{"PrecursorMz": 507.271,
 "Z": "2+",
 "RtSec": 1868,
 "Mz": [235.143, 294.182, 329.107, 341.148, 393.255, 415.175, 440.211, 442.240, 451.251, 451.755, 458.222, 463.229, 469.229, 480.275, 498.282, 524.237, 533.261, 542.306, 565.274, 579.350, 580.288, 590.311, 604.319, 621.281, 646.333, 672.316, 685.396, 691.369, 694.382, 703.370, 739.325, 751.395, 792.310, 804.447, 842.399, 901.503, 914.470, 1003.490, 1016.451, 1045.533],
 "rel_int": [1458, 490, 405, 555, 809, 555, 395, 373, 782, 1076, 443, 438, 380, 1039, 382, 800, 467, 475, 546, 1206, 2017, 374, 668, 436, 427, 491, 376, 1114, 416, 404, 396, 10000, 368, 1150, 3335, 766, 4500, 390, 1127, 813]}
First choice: VYGDVSVFK
Reliability: 0.99
Alternative assignments: none close
Modified residues: none
Theoretical neutral mass: 1012.5229 Da
Intensity explained: 48%
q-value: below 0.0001
Source protein: Uncharacterized protein (SAMN05444388_110132, A0A1M5STU7)
Position in protein: 101-109
Precursor neutral mass: 1012.527 Da
Order not fixed by the main ion series: F8-K9
Annotation: 294.182 y_2 +FK, 393.255 y_3 +V, 480.275 y_4 +S, 579.350 y_5 +V, 694.382 y_6 +D, 751.395 y_7 +G, 914.470 y_8 +Y, 621.281 b_6, 235.143 a_2

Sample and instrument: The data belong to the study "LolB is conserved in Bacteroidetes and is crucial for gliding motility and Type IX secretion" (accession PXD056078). Taxon: Flavobacterium johnsoniae. Proteolytic enzyme: trypsin. Instrument used: timsTOF Pro.